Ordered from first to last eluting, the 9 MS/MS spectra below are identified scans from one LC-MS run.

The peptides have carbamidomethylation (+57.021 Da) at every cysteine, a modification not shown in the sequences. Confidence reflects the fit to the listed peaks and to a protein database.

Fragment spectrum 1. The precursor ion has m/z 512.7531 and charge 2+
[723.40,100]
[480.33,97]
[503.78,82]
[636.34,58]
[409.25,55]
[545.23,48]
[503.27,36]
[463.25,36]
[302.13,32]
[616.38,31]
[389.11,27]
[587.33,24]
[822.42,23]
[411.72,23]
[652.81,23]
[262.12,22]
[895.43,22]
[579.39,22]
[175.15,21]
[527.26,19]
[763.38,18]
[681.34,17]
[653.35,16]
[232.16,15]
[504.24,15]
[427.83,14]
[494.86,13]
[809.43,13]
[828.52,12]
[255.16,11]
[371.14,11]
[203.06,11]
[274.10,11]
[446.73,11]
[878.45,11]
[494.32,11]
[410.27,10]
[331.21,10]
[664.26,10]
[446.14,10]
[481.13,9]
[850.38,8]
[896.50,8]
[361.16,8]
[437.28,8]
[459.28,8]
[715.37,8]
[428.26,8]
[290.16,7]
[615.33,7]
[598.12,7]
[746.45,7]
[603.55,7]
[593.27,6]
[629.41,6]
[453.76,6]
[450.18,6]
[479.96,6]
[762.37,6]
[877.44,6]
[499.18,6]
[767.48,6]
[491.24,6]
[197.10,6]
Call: SDVSGVAFSR, 99%
Chemical formula: C43H69N13O16
Theoretical neutral mass: 1023.4985 Da
Explained intensity: 66%
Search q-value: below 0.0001
Annotated peaks:
[723.40,100] "y_7"
[480.33,97] "y_4"
[503.78,82] "p-H2O++"
[636.34,58] "y_6"
[409.25,55] "y_3"
[545.23,48] "b_6"
[503.27,36] "none"
[463.25,36] "y_4-NH3"
[302.13,32] "b_3"
[616.38,31] "b_7"
[389.11,27] "b_4"
[587.33,24] "none"
[822.42,23] "y_8"
[411.72,23] "y_8++"
[652.81,23] "none"
[262.12,22] "y_2"
[895.43,22] "none"
[579.39,22] "y_5"
[175.15,21] "y_1"
[527.26,19] "b_6-H2O"
[763.38,18] "b_8"
[681.34,17] "none"
[653.35,16] "none"
[232.16,15] "none"
[504.24,15] "none"
[427.83,14] "none"
[494.86,13] "none"
[809.43,13] "none"
[828.52,12] "none"
[255.16,11] "none"
[371.14,11] "b_4-H2O"
[203.06,11] "b_2"
[274.10,11] "a_3"
[446.73,11] "none"
[878.45,11] "none"
[494.32,11] "none"
[410.27,10] "y_3 iso1"
[331.21,10] "none"
[664.26,10] "none"
[446.14,10] "b_5"
[481.13,9] "y_4 iso1"
[850.38,8] "b_9"
[896.50,8] "none"
[361.16,8] "a_4"
[437.28,8] "none"
[459.28,8] "none"
[715.37,8] "none"
[428.26,8] "b_5-H2O"
[290.16,7] "y_5++"
[615.33,7] "none"
[598.12,7] "none"
[746.45,7] "none"
[603.55,7] "none"
[593.27,6] "none"
[629.41,6] "none"
[453.76,6] "none"
[450.18,6] "none"
[479.96,6] "none"
[762.37,6] "none"
[877.44,6] "none"
[499.18,6] "none"
[767.48,6] "none"
[491.24,6] "none"
[197.10,6] "none"

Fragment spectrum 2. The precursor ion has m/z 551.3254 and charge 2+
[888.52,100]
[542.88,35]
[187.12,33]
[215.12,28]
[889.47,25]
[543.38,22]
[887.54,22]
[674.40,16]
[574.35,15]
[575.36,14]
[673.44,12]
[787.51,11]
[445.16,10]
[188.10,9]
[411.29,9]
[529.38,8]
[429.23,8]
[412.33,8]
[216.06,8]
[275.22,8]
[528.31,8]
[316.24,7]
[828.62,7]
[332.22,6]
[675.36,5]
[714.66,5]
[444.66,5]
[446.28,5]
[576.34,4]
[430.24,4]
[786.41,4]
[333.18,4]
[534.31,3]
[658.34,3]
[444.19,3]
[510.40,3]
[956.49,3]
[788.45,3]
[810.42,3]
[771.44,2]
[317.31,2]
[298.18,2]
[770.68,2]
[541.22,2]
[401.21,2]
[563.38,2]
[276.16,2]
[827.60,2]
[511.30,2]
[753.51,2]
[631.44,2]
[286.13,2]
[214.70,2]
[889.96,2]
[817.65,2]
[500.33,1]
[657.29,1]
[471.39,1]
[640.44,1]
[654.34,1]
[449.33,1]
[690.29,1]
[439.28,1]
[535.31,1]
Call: TITLVEIGGAK, 99%
Chemical formula: C49H88N12O16
Theoretical neutral mass: 1100.6441 Da
Explained intensity: 33%
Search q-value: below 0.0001
Annotated peaks:
[888.52,100] "none"
[542.88,35] "none"
[187.12,33] "a_2"
[215.12,28] "b_2"
[889.47,25] "none"
[543.38,22] "none"
[887.54,22] "y_9"
[674.40,16] "none"
[574.35,15] "y_6"
[575.36,14] "none"
[673.44,12] "y_7"
[787.51,11] "none"
[445.16,10] "y_5"
[188.10,9] "none"
[411.29,9] "b_4-H2O"
[529.38,8] "none"
[429.23,8] "b_4"
[412.33,8] "none"
[216.06,8] "none"
[275.22,8] "y_3"
[528.31,8] "b_5"
[316.24,7] "b_3"
[828.62,7] "none"
[332.22,6] "y_4"
[675.36,5] "none"
[714.66,5] "none"
[444.66,5] "none"
[446.28,5] "none"
[576.34,4] "none"
[430.24,4] "none"
[786.41,4] "y_8"
[333.18,4] "none"
[534.31,3] "none"
[658.34,3] "none"
[444.19,3] "none"
[510.40,3] "b_5-H2O"
[956.49,3] "none"
[788.45,3] "none"
[810.42,3] "none"
[771.44,2] "none"
[317.31,2] "none"
[298.18,2] "b_3-H2O"
[770.68,2] "none"
[541.22,2] "none"
[401.21,2] "a_4"
[563.38,2] "none"
[276.16,2] "none"
[827.60,2] "none"
[511.30,2] "none"
[753.51,2] "none"
[631.44,2] "none"
[286.13,2] "none"
[214.70,2] "none"
[889.96,2] "none"
[817.65,2] "none"
[500.33,1] "none"
[657.29,1] "none"
[471.39,1] "none"
[640.44,1] "none"
[654.34,1] "none"
[449.33,1] "none"
[690.29,1] "none"
[439.28,1] "none"
[535.31,1] "none"

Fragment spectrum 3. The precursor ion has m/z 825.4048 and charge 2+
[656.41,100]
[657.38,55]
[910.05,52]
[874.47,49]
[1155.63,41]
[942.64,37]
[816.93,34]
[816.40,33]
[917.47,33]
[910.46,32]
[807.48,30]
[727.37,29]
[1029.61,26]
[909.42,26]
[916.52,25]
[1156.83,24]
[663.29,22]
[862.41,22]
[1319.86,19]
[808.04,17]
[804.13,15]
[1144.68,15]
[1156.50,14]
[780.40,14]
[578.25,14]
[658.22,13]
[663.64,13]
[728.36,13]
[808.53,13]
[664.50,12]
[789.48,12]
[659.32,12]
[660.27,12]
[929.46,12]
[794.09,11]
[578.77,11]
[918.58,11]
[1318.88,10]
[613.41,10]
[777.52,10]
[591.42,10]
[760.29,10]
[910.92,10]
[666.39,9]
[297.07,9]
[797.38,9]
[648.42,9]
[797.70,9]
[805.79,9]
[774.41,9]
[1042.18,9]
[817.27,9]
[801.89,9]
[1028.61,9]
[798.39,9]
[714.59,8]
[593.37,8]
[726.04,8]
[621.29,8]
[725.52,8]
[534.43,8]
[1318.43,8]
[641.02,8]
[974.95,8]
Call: LASSFDSPADGSGGLLR, 90%
Chemical formula: C70H112N20O26
Theoretical neutral mass: 1648.8057 Da
Explained intensity: 12%
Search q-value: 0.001
Annotated peaks:
[656.41,100] "none"
[657.38,55] "none"
[910.05,52] "none"
[874.47,49] "none"
[1155.63,41] "none"
[942.64,37] "y_10"
[816.93,34] "none"
[816.40,33] "p-H2O++"
[917.47,33] "none"
[910.46,32] "none"
[807.48,30] "none"
[727.37,29] "none"
[1029.61,26] "y_11"
[909.42,26] "none"
[916.52,25] "none"
[1156.83,24] "none"
[663.29,22] "none"
[862.41,22] "none"
[1319.86,19] "none"
[808.04,17] "none"
[804.13,15] "none"
[1144.68,15] "y_12"
[1156.50,14] "none"
[780.40,14] "none"
[578.25,14] "none"
[658.22,13] "none"
[663.64,13] "none"
[728.36,13] "none"
[808.53,13] "none"
[664.50,12] "none"
[789.48,12] "none"
[659.32,12] "none"
[660.27,12] "none"
[929.46,12] "none"
[794.09,11] "none"
[578.77,11] "none"
[918.58,11] "none"
[1318.88,10] "none"
[613.41,10] "none"
[777.52,10] "none"
[591.42,10] "none"
[760.29,10] "none"
[910.92,10] "none"
[666.39,9] "none"
[297.07,9] "none"
[797.38,9] "none"
[648.42,9] "none"
[797.70,9] "none"
[805.79,9] "none"
[774.41,9] "y_8"
[1042.18,9] "none"
[817.27,9] "none"
[801.89,9] "none"
[1028.61,9] "none"
[798.39,9] "none"
[714.59,8] "none"
[593.37,8] "a_6"
[726.04,8] "none"
[621.29,8] "b_6"
[725.52,8] "none"
[534.43,8] "none"
[1318.43,8] "none"
[641.02,8] "none"
[974.95,8] "none"

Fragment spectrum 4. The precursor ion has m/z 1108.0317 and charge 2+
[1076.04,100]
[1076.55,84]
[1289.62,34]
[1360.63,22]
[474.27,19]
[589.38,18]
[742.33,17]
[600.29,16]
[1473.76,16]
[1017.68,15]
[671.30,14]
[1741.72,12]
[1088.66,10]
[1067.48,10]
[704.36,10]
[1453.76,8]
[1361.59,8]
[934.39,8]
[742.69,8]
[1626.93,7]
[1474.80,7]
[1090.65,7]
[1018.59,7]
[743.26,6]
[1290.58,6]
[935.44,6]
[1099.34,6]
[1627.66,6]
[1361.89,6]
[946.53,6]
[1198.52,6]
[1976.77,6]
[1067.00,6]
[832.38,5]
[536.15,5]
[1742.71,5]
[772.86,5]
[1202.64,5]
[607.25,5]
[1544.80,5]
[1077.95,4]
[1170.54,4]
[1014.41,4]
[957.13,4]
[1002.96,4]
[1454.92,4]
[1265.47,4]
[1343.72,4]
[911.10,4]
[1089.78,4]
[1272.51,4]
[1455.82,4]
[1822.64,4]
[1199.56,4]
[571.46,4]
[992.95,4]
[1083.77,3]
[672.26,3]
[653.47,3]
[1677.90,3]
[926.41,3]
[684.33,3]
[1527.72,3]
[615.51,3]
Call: (-17.03)-QVLEM(+15.99)AALASNAANKDDAIDR, 99%
Chemical formula: C91H151N27O35S
Theoretical neutral mass: 2214.0587 Da
Explained intensity: 49%
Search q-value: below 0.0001
Annotated peaks:
[1076.04,100] "none"
[1076.55,84] "none"
[1289.62,34] "y_12"
[1360.63,22] "y_13"
[474.27,19] "y_4"
[589.38,18] "y_5"
[742.33,17] "b_7"
[600.29,16] "b_5"
[1473.76,16] "y_14"
[1017.68,15] "y_9"
[671.30,14] "b_6"
[1741.72,12] "b_17"
[1088.66,10] "y_10"
[1067.48,10] "none"
[704.36,10] "y_6"
[1453.76,8] "none"
[1361.59,8] "y_13 iso1"
[934.39,8] "none"
[742.69,8] "none"
[1626.93,7] "b_16"
[1474.80,7] "y_14 iso1"
[1090.65,7] "none"
[1018.59,7] "y_9 iso1"
[743.26,6] "none"
[1290.58,6] "y_12 iso1"
[935.44,6] "none"
[1099.34,6] "none"
[1627.66,6] "none"
[1361.89,6] "none"
[946.53,6] "y_8"
[1198.52,6] "b_12"
[1976.77,6] "none"
[1067.00,6] "none"
[832.38,5] "y_7"
[536.15,5] "none"
[1742.71,5] "b_17 iso1"
[772.86,5] "y_15++"
[1202.64,5] "y_11"
[607.25,5] "none"
[1544.80,5] "y_15"
[1077.95,4] "none"
[1170.54,4] "a_12"
[1014.41,4] "none"
[957.13,4] "none"
[1002.96,4] "y_19++"
[1454.92,4] "none"
[1265.47,4] "none"
[1343.72,4] "y_13-NH3"
[911.10,4] "none"
[1089.78,4] "y_10 iso1"
[1272.51,4] "y_12-NH3"
[1455.82,4] "none"
[1822.64,4] "none"
[1199.56,4] "b_12 iso1"
[571.46,4] "none"
[992.95,4] "none"
[1083.77,3] "none"
[672.26,3] "b_6 iso1"
[653.47,3] "b_6-H2O"
[1677.90,3] "none"
[926.41,3] "b_9"
[684.33,3] "none"
[1527.72,3] "y_15-NH3"
[615.51,3] "none"

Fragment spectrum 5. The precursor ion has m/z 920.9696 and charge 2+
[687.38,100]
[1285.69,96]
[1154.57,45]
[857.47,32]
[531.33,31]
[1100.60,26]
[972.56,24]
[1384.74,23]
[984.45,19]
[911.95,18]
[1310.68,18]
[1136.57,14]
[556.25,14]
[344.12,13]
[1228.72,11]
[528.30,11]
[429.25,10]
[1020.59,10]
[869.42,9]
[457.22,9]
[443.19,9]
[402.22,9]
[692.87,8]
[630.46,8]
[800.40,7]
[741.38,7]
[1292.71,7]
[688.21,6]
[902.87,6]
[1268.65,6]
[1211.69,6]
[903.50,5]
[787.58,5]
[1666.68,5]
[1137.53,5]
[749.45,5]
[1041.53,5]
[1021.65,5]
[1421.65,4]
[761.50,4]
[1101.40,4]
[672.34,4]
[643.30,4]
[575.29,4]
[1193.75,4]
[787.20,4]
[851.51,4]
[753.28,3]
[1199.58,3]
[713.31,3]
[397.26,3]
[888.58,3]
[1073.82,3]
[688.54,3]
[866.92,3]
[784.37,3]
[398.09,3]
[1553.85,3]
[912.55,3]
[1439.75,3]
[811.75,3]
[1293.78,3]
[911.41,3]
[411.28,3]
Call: LDDIVGQQDGIGVENLR, 99%
Chemical formula: C77H129N23O29
Theoretical neutral mass: 1839.9327 Da
Explained intensity: 84%
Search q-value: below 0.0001
Annotated peaks:
[687.38,100] "y_6"
[1285.69,96] "y_12"
[1154.57,45] "b_11"
[857.47,32] "y_8"
[531.33,31] "y_4"
[1100.60,26] "y_10"
[972.56,24] "y_9"
[1384.74,23] "y_13"
[984.45,19] "b_9"
[911.95,18] "p-H2O++"
[1310.68,18] "b_13"
[1136.57,14] "b_11-H2O"
[556.25,14] "b_5"
[344.12,13] "b_3"
[1228.72,11] "y_11"
[528.30,11] "a_5"
[429.25,10] "a_4 or y_8++"
[1020.59,10] "none"
[869.42,9] "b_8"
[457.22,9] "b_4"
[443.19,9] "none"
[402.22,9] "y_3"
[692.87,8] "y_13++"
[630.46,8] "y_5"
[800.40,7] "y_7"
[741.38,7] "b_7"
[1292.71,7] "b_13-H2O"
[688.21,6] "y_6 iso1"
[902.87,6] "none"
[1268.65,6] "y_12-NH3"
[1211.69,6] "none"
[903.50,5] "none"
[787.58,5] "none"
[1666.68,5] "b_16"
[1137.53,5] "none"
[749.45,5] "y_14++"
[1041.53,5] "b_10"
[1021.65,5] "none"
[1421.65,4] "b_14-H2O"
[761.50,4] "none"
[1101.40,4] "y_10 iso1"
[672.34,4] "none"
[643.30,4] "y_12++"
[575.29,4] "none"
[1193.75,4] "none"
[787.20,4] "none"
[851.51,4] "b_8-H2O"
[753.28,3] "none"
[1199.58,3] "none"
[713.31,3] "a_7"
[397.26,3] "none"
[888.58,3] "none"
[1073.82,3] "none"
[688.54,3] "none"
[866.92,3] "none"
[784.37,3] "none"
[398.09,3] "none"
[1553.85,3] "b_15"
[912.55,3] "none"
[1439.75,3] "b_14"
[811.75,3] "none"
[1293.78,3] "none"
[911.41,3] "none"
[411.28,3] "none"

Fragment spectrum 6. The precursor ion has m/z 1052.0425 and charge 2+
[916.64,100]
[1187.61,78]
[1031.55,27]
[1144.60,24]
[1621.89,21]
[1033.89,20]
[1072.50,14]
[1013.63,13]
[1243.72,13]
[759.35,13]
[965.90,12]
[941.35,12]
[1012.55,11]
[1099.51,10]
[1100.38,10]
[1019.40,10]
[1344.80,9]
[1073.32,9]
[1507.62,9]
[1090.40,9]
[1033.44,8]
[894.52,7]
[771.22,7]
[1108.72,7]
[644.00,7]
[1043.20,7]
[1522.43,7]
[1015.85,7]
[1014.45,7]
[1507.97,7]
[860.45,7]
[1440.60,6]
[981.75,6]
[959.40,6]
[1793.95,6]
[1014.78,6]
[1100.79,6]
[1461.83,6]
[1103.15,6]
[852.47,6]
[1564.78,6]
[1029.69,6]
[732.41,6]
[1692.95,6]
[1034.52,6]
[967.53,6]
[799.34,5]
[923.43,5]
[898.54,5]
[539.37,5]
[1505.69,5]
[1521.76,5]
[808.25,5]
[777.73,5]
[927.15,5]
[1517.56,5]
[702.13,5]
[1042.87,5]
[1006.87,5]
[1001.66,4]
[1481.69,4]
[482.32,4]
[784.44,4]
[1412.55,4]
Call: ATHTAGGYTVLDPSSPIFLR, 99%
Chemical formula: C95H147N25O29
Theoretical neutral mass: 2102.0797 Da
Explained intensity: 61%
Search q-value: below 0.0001
Annotated peaks:
[916.64,100] "y_8"
[1187.61,78] "b_12"
[1031.55,27] "y_9"
[1144.60,24] "y_10"
[1621.89,21] "y_15"
[1033.89,20] "none"
[1072.50,14] "b_11"
[1013.63,13] "y_9-H2O"
[1243.72,13] "y_11"
[759.35,13] "b_8"
[965.90,12] "y_18++"
[941.35,12] "b_10-H2O"
[1012.55,11] "none"
[1099.51,10] "none"
[1100.38,10] "none"
[1019.40,10] "none"
[1344.80,9] "y_12"
[1073.32,9] "b_11 iso1"
[1507.62,9] "none"
[1090.40,9] "none"
[1033.44,8] "none"
[894.52,7] "none"
[771.22,7] "none"
[1108.72,7] "none"
[644.00,7] "none"
[1043.20,7] "p-H2O++"
[1522.43,7] "none"
[1015.85,7] "none"
[1014.45,7] "none"
[1507.97,7] "y_13"
[860.45,7] "b_9"
[1440.60,6] "b_15-H2O"
[981.75,6] "none"
[959.40,6] "b_10"
[1793.95,6] "y_17"
[1014.78,6] "none"
[1100.79,6] "none"
[1461.83,6] "none"
[1103.15,6] "none"
[852.47,6] "none"
[1564.78,6] "y_14"
[1029.69,6] "none"
[732.41,6] "y_6"
[1692.95,6] "y_16"
[1034.52,6] "none"
[967.53,6] "none"
[799.34,5] "none"
[923.43,5] "none"
[898.54,5] "y_8-H2O"
[539.37,5] "b_6"
[1505.69,5] "none"
[1521.76,5] "none"
[808.25,5] "none"
[777.73,5] "none"
[927.15,5] "none"
[1517.56,5] "none"
[702.13,5] "none"
[1042.87,5] "none"
[1006.87,5] "none"
[1001.66,4] "none"
[1481.69,4] "none"
[482.32,4] "b_5"
[784.44,4] "none"
[1412.55,4] "none"

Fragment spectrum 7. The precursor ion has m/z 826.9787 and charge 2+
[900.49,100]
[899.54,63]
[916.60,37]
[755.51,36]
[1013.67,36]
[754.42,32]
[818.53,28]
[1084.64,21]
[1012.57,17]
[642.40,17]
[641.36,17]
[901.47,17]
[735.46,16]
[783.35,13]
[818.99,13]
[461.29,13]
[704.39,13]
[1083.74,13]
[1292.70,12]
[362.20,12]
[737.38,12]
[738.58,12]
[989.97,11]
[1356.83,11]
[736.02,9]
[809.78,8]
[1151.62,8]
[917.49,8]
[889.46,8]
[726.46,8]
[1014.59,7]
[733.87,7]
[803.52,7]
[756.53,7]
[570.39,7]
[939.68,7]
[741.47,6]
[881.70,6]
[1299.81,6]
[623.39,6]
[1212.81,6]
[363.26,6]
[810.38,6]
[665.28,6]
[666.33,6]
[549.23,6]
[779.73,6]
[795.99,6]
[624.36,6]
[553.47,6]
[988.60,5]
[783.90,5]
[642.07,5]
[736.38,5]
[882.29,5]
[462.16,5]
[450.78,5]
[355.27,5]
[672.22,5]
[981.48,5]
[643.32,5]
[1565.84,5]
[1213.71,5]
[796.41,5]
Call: AILGSQALPVEIVSQK, 90%
Chemical formula: C74H129N19O23
Theoretical neutral mass: 1651.9509 Da
Explained intensity: 25%
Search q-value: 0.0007
Annotated peaks:
[900.49,100] "none"
[899.54,63] "y_8"
[916.60,37] "none"
[755.51,36] "none"
[1013.67,36] "none"
[754.42,32] "b_8"
[818.53,28] "none"
[1084.64,21] "none"
[1012.57,17] "y_9"
[642.40,17] "none"
[641.36,17] "b_7"
[901.47,17] "none"
[735.46,16] "none"
[783.35,13] "none"
[818.99,13] "none"
[461.29,13] "y_4"
[704.39,13] "none"
[1083.74,13] "y_10"
[1292.70,12] "none"
[362.20,12] "y_3"
[737.38,12] "b_8-NH3"
[738.58,12] "none"
[989.97,11] "none"
[1356.83,11] "none"
[736.02,9] "none"
[809.78,8] "none"
[1151.62,8] "none"
[917.49,8] "none"
[889.46,8] "none"
[726.46,8] "none"
[1014.59,7] "none"
[733.87,7] "none"
[803.52,7] "none"
[756.53,7] "none"
[570.39,7] "b_6"
[939.68,7] "none"
[741.47,6] "none"
[881.70,6] "none"
[1299.81,6] "none"
[623.39,6] "b_7-H2O"
[1212.81,6] "none"
[363.26,6] "none"
[810.38,6] "none"
[665.28,6] "none"
[666.33,6] "none"
[549.23,6] "none"
[779.73,6] "none"
[795.99,6] "none"
[624.36,6] "none"
[553.47,6] "none"
[988.60,5] "none"
[783.90,5] "none"
[642.07,5] "none"
[736.38,5] "none"
[882.29,5] "none"
[462.16,5] "y_4 iso1"
[450.78,5] "none"
[355.27,5] "b_4"
[672.22,5] "none"
[981.48,5] "none"
[643.32,5] "none"
[1565.84,5] "none"
[1213.71,5] "none"
[796.41,5] "none"

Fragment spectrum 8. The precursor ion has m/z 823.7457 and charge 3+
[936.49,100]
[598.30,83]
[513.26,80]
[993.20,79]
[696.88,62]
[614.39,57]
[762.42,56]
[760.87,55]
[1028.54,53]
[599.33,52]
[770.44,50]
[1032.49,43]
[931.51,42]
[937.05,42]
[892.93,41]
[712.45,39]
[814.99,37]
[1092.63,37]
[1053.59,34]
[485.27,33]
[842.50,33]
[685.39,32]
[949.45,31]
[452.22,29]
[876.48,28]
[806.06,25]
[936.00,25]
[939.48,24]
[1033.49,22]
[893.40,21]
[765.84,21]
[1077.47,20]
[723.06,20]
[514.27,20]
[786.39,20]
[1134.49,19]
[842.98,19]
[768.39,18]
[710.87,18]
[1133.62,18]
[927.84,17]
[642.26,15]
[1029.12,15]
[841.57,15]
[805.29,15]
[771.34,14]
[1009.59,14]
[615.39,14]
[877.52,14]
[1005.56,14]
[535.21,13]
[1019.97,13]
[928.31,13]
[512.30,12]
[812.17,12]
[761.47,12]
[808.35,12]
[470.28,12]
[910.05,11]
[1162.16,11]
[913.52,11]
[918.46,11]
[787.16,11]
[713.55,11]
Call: DAVQALSTYKPELNLNIM(+15.99)GM(+15.99)TK, 99%
Chemical formula: C106H177N27O36S2
Theoretical neutral mass: 2468.2291 Da
Explained intensity: 46%
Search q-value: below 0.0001
Annotated peaks:
[936.49,100] "none"
[598.30,83] "b_6"
[513.26,80] "none"
[993.20,79] "y_17++"
[696.88,62] "y_12++"
[614.39,57] "none"
[762.42,56] "none"
[760.87,55] "y_13++"
[1028.54,53] "y_18++"
[599.33,52] "none"
[770.44,50] "none"
[1032.49,43] "none"
[931.51,42] "b_9-H2O"
[937.05,42] "none"
[892.93,41] "y_15++"
[712.45,39] "y_6"
[814.99,37] "none"
[1092.63,37] "y_19++"
[1053.59,34] "y_9"
[485.27,33] "b_5"
[842.50,33] "y_14++"
[685.39,32] "b_7"
[949.45,31] "b_9"
[452.22,29] "y_4"
[876.48,28] "none"
[806.06,25] "none"
[936.00,25] "b_17++"
[939.48,24] "y_8"
[1033.49,22] "none"
[893.40,21] "none"
[765.84,21] "b_14++"
[1077.47,20] "none"
[723.06,20] "none"
[514.27,20] "none"
[786.39,20] "b_8"
[1134.49,19] "none"
[842.98,19] "none"
[768.39,18] "b_8-H2O"
[710.87,18] "none"
[1133.62,18] "none"
[927.84,17] "none"
[642.26,15] "none"
[1029.12,15] "none"
[841.57,15] "none"
[805.29,15] "none"
[771.34,14] "none"
[1009.59,14] "b_18++"
[615.39,14] "none"
[877.52,14] "none"
[1005.56,14] "none"
[535.21,13] "none"
[1019.97,13] "none"
[928.31,13] "none"
[512.30,12] "none"
[812.17,12] "none"
[761.47,12] "none"
[808.35,12] "y_7-H2O"
[470.28,12] "y_8++"
[910.05,11] "none"
[1162.16,11] "b_21++"
[913.52,11] "none"
[918.46,11] "none"
[787.16,11] "none"
[713.55,11] "y_6 iso1"

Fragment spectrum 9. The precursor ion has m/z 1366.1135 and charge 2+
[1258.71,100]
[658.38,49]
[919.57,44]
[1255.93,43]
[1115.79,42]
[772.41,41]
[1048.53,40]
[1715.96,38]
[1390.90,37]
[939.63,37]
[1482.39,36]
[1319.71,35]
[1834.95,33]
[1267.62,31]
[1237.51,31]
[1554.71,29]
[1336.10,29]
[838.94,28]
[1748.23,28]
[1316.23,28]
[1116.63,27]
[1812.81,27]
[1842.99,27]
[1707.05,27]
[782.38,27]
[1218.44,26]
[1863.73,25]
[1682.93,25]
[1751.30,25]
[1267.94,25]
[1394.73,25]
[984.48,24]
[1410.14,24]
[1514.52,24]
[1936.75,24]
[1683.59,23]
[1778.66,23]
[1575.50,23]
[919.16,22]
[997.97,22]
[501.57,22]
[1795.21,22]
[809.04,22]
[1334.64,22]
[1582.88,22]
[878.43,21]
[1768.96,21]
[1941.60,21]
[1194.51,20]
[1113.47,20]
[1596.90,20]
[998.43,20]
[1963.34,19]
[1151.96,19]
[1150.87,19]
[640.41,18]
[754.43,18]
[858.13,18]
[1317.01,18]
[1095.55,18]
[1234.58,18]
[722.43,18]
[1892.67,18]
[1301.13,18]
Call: DGSAVAPSDYTANYGTLEFNPGEVEK, 90%
Chemical formula: C119H175N29O45
Theoretical neutral mass: 2730.2297 Da
Explained intensity: 19%
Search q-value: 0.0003
Annotated peaks:
[1258.71,100] "none"
[658.38,49] "y_6"
[919.57,44] "y_8"
[1255.93,43] "none"
[1115.79,42] "none"
[772.41,41] "y_7"
[1048.53,40] "y_9"
[1715.96,38] "none"
[1390.90,37] "none"
[939.63,37] "none"
[1482.39,36] "none"
[1319.71,35] "y_12"
[1834.95,33] "none"
[1267.62,31] "none"
[1237.51,31] "none"
[1554.71,29] "none"
[1336.10,29] "none"
[838.94,28] "none"
[1748.23,28] "none"
[1316.23,28] "none"
[1116.63,27] "none"
[1812.81,27] "b_18"
[1842.99,27] "none"
[1707.05,27] "none"
[782.38,27] "b_9-H2O"
[1218.44,26] "none"
[1863.73,25] "none"
[1682.93,25] "none"
[1751.30,25] "none"
[1267.94,25] "none"
[1394.73,25] "none"
[984.48,24] "none"
[1410.14,24] "none"
[1514.52,24] "none"
[1936.75,24] "none"
[1683.59,23] "none"
[1778.66,23] "none"
[1575.50,23] "none"
[919.16,22] "none"
[997.97,22] "none"
[501.57,22] "none"
[1795.21,22] "none"
[809.04,22] "none"
[1334.64,22] "none"
[1582.88,22] "none"
[878.43,21] "none"
[1768.96,21] "y_16"
[1941.60,21] "none"
[1194.51,20] "none"
[1113.47,20] "none"
[1596.90,20] "y_14"
[998.43,20] "none"
[1963.34,19] "none"
[1151.96,19] "none"
[1150.87,19] "none"
[640.41,18] "y_6-H2O"
[754.43,18] "y_7-H2O"
[858.13,18] "none"
[1317.01,18] "none"
[1095.55,18] "none"
[1234.58,18] "none"
[722.43,18] "none"
[1892.67,18] "none"
[1301.13,18] "none"

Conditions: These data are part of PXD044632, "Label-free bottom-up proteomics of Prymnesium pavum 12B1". The sample derives from Prymnesium parvum. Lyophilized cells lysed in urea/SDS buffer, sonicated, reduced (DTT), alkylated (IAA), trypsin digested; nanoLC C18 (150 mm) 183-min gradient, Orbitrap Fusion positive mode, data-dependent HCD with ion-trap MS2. Sample details: strain: 12B1; material: lyophilized cell pellet; extract: tryptic peptides (urea/SDS lysate). Protease: trypsin. Data were collected with CID fragmentation on Orbitrap Fusion. The fragment scans are low resolution (about ±0.5 m/z).